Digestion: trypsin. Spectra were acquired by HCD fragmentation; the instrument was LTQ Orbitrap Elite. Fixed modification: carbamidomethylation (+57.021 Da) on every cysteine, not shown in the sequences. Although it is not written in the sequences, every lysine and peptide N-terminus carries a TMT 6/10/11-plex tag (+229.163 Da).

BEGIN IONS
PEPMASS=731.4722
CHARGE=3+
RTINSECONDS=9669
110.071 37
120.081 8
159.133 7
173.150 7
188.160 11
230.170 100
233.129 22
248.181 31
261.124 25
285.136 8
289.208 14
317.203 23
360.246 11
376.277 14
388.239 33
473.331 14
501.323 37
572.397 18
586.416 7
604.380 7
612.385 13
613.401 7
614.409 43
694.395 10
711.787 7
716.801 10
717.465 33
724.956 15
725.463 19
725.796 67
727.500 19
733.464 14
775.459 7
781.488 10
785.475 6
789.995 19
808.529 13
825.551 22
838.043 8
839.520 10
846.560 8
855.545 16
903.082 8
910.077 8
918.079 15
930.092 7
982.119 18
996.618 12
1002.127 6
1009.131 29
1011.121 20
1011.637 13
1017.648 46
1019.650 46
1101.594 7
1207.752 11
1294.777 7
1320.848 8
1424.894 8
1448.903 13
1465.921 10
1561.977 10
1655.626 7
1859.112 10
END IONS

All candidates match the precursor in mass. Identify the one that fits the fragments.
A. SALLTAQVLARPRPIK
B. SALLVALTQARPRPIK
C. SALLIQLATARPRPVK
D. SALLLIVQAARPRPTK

It's C: SALLIQLATARPRPVK. Matched b and y ions by option: 9 for A, 9 for B, 14 for C and 11 for D.

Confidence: confident, 99%
Ions assigned:
ion	m/z
cleaved tag	230.170
a1	289.208
b1	317.203
a2	360.246
y1	376.277
b2	388.239
a3	473.331
b3	501.323
y3	572.397
a4	586.416
y9-NH3^2+	604.380
b4	614.409
y11-NH3^2+	724.956
precursor-H2O^3+	725.463
precursor-NH3^3+	725.796
b5	727.500
y11^2+	733.464
y12-NH3^2+	781.488
y12^2+	789.995
y5-NH3	808.529
y5	825.551
y13-NH3^2+	838.043
y13^2+	846.560
b6	855.545
y14^2+	903.082
y15-NH3^2+	930.092
y9-NH3	1207.752
y10-NH3	1320.848
y11-NH3	1448.903
y11	1465.921
y12-NH3	1561.977